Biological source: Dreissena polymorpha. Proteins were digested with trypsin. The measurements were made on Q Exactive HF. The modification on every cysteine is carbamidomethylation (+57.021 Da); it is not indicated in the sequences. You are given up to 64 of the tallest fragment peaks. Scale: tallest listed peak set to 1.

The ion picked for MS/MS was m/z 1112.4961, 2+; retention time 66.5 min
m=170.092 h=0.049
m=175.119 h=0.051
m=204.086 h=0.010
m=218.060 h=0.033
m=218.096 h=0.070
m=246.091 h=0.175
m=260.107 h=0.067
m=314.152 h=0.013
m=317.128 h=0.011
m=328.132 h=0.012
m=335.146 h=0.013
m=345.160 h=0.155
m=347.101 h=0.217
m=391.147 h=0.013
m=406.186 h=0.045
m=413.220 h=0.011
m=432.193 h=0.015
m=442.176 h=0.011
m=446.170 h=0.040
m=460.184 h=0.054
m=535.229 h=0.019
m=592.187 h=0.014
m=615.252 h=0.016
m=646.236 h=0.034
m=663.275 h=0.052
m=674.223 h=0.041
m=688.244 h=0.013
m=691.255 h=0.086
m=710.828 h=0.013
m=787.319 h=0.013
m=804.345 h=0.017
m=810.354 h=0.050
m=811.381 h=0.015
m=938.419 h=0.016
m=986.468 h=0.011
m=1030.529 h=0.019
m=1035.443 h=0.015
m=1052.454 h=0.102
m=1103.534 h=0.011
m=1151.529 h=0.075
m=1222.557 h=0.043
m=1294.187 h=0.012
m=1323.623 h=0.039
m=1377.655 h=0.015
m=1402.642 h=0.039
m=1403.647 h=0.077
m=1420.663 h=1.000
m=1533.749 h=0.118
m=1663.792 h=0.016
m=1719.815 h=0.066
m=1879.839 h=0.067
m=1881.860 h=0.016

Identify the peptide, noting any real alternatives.
NMVCGEIPTAVNQFQEACR (prob. 99%)

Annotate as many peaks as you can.
* 175.119 = y_1+
* 335.146 = y_2+
* 406.186 = y_3+
* 535.229 = y_4+
* 810.354 = y_6+
* 938.419 = y_7+
* 1052.454 = y_8+
* 1151.529 = y_9+
* 1222.557 = y_10+
* 1323.623 = y_11+
* 1420.663 = y_12+
* 710.828 = y_12++
* 1533.749 = y_13+
* 1719.815 = y_15+
* 1879.839 = y_16+
* 246.091 = b_2+
* 345.160 = b_3+
* 691.255 = b_6+
* 804.345 = b_7+
* 1035.443 = y_8-NH3+
* 1402.642 = y_12-H2O+
* 1403.647 = y_12-NH3+
* 328.132 = b_3-NH3+
* 674.223 = b_6-NH3+
* 787.319 = b_7-NH3+
* 218.096 = a_2+
* 218.060 = internal CG
* 260.107 = internal VC
* 317.128 = internal VCG
* 347.101 = internal CGE
* 391.147 = internal MVC
* 446.170 = internal VCGE
* 460.184 = internal CGEI

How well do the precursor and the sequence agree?
Error -4.2 ppm vs. calculated m/z 1112.5008.

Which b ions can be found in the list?
b2, b3, b6 and b7.

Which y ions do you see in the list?
y1, y2, y3, y4, y6, y7, y8, y9, y10, y11, y12, y13, y15 and y16.